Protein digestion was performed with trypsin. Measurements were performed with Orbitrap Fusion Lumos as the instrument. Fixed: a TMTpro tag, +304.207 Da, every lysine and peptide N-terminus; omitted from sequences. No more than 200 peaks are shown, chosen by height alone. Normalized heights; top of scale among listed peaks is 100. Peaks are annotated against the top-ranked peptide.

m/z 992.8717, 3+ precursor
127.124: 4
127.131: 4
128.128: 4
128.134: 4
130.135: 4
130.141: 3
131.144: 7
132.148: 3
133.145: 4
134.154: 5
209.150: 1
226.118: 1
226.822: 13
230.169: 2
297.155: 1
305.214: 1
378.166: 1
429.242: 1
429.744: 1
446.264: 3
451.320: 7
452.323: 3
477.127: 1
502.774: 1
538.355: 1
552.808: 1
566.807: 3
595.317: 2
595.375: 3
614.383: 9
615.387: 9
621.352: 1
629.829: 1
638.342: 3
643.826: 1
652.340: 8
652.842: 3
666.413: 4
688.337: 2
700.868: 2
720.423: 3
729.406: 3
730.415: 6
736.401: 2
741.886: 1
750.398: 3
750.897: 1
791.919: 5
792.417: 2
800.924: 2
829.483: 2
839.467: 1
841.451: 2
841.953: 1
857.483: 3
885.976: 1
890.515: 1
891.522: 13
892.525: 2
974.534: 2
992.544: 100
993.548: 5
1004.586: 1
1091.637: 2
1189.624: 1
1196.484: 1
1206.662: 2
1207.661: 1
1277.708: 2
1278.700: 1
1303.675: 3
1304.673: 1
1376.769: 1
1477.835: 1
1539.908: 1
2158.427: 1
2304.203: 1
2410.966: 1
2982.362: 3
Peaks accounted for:
891.522 → y6
652.340 → b9^2
131.144 → tag reporter
451.320 → y1
730.415 → y12-18^2
791.919 → b12-18^2
134.154 → tag reporter
666.413 → y4
130.135 → tag reporter
128.128 → tag reporter
127.131 → tag reporter
127.124 → tag reporter
128.134 → tag reporter
133.145 → tag reporter
566.807 → b7^2
750.398 → b11^2
595.375 → y3
720.423 → b4
857.483 → b5
652.842 → b9^2 M+1
446.264 → y6^2
452.323 → y1 M+1
130.141 → tag reporter
132.148 → tag reporter
1303.675 → b9
1206.662 → y9
841.451 → b13-18^2
792.417 → b12-18^2 M+1
700.868 → b10^2
800.924 → b12^2
1091.637 → y8
892.525 → y6 M+1
595.317 → b8^2
1277.708 → y10
829.483 → a5
741.886 → b11-17^2
841.953 → b13-18^2 M+1
429.242 → b5^2
750.897 → b11^2 M+1
839.467 → b5-18
226.118 → int. PQ
621.352 → b3
643.826 → b9-17^2
538.355 → y2
502.774 → b6^2
1189.624 → b8
429.744 → b5^2 M+1
305.214 → tag ion
1304.673 → b9 M+1
1376.769 → y11
1477.835 → y12
297.155 → int. PQA
885.976 → b14^2
1207.661 → y9 M+1
Rank 1: SQTVHFQGNPVTVAN[Deamidated]SIPQAGSK [very strong, 99%]
Formula: C118[13C]14H212N32[15N]4O41
Mass error: -1.0 ppm
Matched intensity: 49%
Cleavages seen: 18 of 22
Observed mass: 2975.593 Da